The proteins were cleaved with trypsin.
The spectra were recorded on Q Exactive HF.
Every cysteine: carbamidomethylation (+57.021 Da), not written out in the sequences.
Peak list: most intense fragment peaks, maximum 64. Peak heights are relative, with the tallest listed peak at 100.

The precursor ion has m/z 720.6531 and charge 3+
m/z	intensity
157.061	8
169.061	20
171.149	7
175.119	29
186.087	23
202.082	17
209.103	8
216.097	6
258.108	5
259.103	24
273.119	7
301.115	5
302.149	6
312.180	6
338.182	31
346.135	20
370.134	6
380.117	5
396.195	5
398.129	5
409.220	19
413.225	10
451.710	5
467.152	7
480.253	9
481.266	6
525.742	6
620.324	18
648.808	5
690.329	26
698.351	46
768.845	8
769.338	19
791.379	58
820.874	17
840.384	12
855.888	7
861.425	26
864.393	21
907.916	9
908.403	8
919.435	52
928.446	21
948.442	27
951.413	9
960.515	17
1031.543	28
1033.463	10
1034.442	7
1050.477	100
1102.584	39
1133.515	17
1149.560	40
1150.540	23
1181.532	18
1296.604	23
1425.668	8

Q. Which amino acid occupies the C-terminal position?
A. R (arginine).

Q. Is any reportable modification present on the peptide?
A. No, none.

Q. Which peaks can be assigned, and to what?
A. y1 = 175.119, y2 = 312.180, y3 = 413.225, y5 = 690.329, y6 = 791.379, y6 2+ = 396.195, y7 = 919.435, y8 = 1050.477, y8 2+ = 525.742, y9 = 1149.560, y10 = 1296.604, y10 2+ = 648.808, y11 = 1425.668, y13 2+ = 820.874, y14 2+ = 864.393, y15 2+ = 907.916, y16 2+ = 951.413, b3 = 259.103, b4 = 346.135, y7-NH3 2+ = 451.710, y8-NH3 = 1033.463, y12-NH3 2+ = 768.845, y14-NH3 2+ = 855.888, internal NS = 202.082, internal SQ = 216.097, internal QE = 258.108

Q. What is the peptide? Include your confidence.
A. SGNSSSSQEFVMQTNYTHR
ID confidence: 99%